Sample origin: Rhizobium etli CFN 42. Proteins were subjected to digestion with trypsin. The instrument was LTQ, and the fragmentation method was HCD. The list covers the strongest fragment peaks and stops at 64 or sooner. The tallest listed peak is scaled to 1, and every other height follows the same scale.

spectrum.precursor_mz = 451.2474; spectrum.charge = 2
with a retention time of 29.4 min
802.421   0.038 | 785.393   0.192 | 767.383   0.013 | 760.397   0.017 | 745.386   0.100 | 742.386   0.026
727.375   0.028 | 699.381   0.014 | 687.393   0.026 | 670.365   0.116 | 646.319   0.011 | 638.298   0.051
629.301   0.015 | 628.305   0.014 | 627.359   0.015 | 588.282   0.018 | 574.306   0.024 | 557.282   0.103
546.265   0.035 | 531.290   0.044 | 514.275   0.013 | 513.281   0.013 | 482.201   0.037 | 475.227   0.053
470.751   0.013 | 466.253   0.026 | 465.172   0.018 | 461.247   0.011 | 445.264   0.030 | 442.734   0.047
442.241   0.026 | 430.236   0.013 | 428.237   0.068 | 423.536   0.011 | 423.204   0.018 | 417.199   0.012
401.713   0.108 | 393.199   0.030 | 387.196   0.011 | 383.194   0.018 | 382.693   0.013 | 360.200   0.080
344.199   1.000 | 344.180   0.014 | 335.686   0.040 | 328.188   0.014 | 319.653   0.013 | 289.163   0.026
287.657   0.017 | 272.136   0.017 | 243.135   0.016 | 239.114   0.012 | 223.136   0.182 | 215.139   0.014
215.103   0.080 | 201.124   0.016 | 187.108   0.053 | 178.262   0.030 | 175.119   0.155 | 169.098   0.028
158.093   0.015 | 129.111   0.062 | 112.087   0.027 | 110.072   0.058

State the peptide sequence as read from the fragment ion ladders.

The 2+ precursor at m/z 451.2474 corresponds to a neutral mass of 900.480 Da.

y series | from C-terminus | start H2O + H+ (19.018):
y1 175.119: +156.101 = R
y3 445.264: +270.145 = tentatively N + R, order unknown
y4 574.306: +129.042 = E
y5 687.393: +113.087 = L/I
y6 802.421: +115.028 = D
Spacing between the final y ion and MH+: 99.07 = V

Beginning at a proton (1.007), read the b ions from the N-terminus:
b2 215.103: +214.096 = tentatively D + V, order unknown
b3 328.188: +113.085 = L/I
b(n) 727.375: +399.187 = an unassigned stretch
Step from the final b ion to the whole peptide (MH+ - H2O): 156.10 = R

Partial sequence: VDLE{270.145}R. Leu and Ile weigh the same, so both are written L.

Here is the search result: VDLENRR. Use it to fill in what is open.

NR accounts for the 270.145 gap (calc. 270.144).
The peptide's calculated mass is 900.478 Da.

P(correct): 98%
Marked peaks:
- 112.087: Imm-R-NH3
- 158.093: y1-NH3
- 175.119: y1
- 187.108: a2
- 215.103: b2
- 215.139: int(LE-CO)
- 243.135: int(LE)
- 287.657: y4²⁺
- 328.188: b3
- 335.686: y5-NH3²⁺
- 344.199: y5²⁺
- 393.199: y6-NH3²⁺
- 401.713: y6²⁺
- 428.237: y3-NH3
- 442.241: parent-H2O²⁺
- 442.734: parent-NH3²⁺
- 445.264: y3
- 513.281: int(LENR)
- 557.282: y4-NH3
- 574.306: y4
- 670.365: y5-NH3
- 687.393: y5
- 699.381: a6
- 727.375: b6
- 785.393: y6-NH3
- 802.421: y6